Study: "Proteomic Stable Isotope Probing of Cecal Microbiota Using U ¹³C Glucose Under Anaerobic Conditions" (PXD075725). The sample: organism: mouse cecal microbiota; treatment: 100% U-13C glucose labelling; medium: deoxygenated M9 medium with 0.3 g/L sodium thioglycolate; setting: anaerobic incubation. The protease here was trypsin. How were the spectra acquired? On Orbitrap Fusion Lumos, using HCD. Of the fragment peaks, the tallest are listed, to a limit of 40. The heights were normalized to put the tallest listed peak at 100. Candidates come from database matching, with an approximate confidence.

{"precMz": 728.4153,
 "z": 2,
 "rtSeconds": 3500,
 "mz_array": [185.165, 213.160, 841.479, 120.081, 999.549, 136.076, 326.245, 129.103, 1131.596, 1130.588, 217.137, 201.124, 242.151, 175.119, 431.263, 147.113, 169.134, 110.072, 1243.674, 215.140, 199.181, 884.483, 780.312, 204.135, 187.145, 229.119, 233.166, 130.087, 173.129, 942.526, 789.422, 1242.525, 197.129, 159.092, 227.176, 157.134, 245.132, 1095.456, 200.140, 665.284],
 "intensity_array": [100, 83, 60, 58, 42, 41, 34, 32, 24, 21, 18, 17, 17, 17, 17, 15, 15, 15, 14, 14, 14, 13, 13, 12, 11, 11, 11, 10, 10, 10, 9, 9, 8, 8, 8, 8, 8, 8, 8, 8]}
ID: VILMGTPEALGGIGK - 99%
Modifications: none
Chemical formula: C65H114N16O19S
Calculated mass: 1454.8167 Da
Share of listed intensity explained: 63%
Backbone bonds with an ion: 8 of 14
Precursor neutral mass: 1454.816 Da
Order taken from the database: V1-I2, P7-L10, G11-I13
Marked peaks: 147.113 (y1), 204.135 (y2), 431.263 (y5), 841.479 (y9), 942.526 (y10), 999.549 (y11), 1130.588 (y12), 1243.674 (y13), 213.160 (b2), 326.245 (b3), 129.103 (y1-H2O), 130.087 (y1-NH3), 185.165 (a2), 199.181 (IL-CO internal), 217.137 (LM-CO internal), 227.176 (IL internal), 242.151 (ALG internal), 245.132 (LM internal), 1131.596 (y12 13C)